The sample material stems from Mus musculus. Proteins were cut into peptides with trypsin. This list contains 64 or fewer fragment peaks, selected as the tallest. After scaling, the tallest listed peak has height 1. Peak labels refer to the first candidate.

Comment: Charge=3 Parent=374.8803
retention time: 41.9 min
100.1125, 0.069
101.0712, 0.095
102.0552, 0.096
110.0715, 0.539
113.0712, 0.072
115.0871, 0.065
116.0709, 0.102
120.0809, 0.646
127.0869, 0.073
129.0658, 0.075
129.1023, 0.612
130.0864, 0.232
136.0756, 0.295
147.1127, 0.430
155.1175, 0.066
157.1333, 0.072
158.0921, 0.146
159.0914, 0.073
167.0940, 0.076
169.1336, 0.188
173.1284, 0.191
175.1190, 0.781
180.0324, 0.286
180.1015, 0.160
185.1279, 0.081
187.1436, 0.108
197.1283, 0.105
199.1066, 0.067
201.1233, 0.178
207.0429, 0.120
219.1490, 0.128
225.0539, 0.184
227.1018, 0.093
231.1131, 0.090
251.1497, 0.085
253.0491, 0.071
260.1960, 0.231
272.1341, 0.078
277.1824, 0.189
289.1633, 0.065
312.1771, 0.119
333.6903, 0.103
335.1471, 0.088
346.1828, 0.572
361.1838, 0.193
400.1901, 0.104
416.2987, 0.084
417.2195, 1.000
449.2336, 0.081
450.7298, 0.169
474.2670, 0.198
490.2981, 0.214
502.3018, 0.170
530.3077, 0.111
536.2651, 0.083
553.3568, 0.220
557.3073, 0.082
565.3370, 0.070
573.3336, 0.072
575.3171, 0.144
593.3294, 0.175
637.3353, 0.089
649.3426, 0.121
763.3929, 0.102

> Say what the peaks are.
175.1190 (y1); 289.1633 (y2); 346.1828 (y3); 417.2195 (y4); 530.3077 (y5); 593.3294 (b5); 158.0921 (y1-NH3); 272.1341 (y2-NH3); 400.1901 (y4-NH3); 474.2670 (b4-H2O); 575.3171 (b5-H2O); 565.3370 (a5); 136.0756 (immonium Y)

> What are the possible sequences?
KIYSTLAGNR
Match confidence: very high

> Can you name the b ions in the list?
b5.

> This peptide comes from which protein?
Electrogenic aspartate/glutamate antiporter SLC25A13, mitochondrial (Slc25a13, Q9QXX4), residues 235 to 244.